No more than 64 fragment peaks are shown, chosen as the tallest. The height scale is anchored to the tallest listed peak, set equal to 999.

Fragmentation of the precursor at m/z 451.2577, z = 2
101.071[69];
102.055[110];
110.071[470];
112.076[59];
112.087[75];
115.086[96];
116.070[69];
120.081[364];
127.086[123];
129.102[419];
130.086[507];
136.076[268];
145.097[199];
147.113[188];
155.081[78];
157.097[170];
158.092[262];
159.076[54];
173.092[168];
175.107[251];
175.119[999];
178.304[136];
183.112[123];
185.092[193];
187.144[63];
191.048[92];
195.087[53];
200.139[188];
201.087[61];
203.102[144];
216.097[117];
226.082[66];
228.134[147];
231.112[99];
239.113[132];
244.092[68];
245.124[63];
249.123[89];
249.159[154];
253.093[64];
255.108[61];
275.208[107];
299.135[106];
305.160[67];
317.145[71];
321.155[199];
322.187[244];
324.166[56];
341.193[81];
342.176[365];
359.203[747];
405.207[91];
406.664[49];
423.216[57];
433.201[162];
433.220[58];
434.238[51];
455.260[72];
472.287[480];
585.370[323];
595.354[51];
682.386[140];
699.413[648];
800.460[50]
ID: TTNLLPSR
Match probability: 99%
Taxon: Scylla paramamosain
Observed mass: 900.501 Da
Order taken from the database: P6-S7
What each peak is: y1+ (175.119); y3+ (359.203); y4+ (472.287); y5+ (585.370); y6+ (699.413); y7+ (800.460); b2+ (203.102); b3+ (317.145); y1-NH3+ (158.092); y2-NH3+ (245.124); y3-H2O+ (341.193); y3-NH3+ (342.176); y4-NH3+ (455.260); y4-NH3++ (228.134); y6-NH3+ (682.386); b2-H2O+ (185.092); b3-H2O+ (299.135); a2+ (175.107); int(TN) (216.097); immonium R-NH3 (112.087)

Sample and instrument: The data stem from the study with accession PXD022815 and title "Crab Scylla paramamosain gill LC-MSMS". Biological source: Scylla paramamosain. Digest: trypsin. The instrument in this experiment was Orbitrap Fusion Lumos; ions were fragmented by HCD.